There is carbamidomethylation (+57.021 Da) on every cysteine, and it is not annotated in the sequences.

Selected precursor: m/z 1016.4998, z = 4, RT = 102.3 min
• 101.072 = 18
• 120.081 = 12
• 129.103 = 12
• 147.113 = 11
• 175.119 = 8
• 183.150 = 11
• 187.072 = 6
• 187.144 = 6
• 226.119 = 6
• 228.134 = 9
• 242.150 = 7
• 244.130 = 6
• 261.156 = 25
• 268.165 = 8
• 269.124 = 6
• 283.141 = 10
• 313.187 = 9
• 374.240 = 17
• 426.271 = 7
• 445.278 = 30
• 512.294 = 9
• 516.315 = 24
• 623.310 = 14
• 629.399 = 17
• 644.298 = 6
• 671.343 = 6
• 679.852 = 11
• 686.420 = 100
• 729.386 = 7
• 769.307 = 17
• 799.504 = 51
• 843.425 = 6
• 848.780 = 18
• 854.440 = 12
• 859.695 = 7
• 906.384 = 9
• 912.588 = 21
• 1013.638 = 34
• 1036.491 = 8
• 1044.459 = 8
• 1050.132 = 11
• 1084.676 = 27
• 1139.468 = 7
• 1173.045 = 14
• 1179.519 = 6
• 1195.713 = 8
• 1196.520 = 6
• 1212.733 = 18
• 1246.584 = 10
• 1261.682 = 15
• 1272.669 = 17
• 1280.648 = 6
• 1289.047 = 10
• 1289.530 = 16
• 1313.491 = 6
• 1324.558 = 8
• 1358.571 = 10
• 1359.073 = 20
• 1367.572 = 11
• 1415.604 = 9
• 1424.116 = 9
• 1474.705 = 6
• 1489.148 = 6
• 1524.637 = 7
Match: (ac)-ASQTQQEDSGEQPLPPTSNQDLGEASLQATLLGLAALNK
Match probability: 0.90
Runners-up: -
Elemental formula: C171H280N48O66; Organism: Homo sapiens; Residues whose order the peaks leave open: A1-L14, P15-L27
What each peak is:
immonium Q 101.07
y1-H2O 129.10
y1 147.11
GE internal 187.07
QP internal 226.12
LN internal 228.13
LQ internal 242.15
y2-NH3 244.13
y2 261.16
LQA internal 313.19
y3 374.24
y4 445.28
y5 516.32
y6 629.40
y7 686.42
y8 799.50
y9 912.59
y10 1013.64
y11 1084.68
y12-NH3 1195.71
y12 1212.73
y25++ 1261.68
b14-NH3 1524.64

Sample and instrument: This sample is of Homo sapiens origin. Recorded for this sample: material: kidney tissue; method: LC-MS/MS, Q Exactive HF. For digestion, trypsin was used. Spectra were acquired by HCD fragmentation.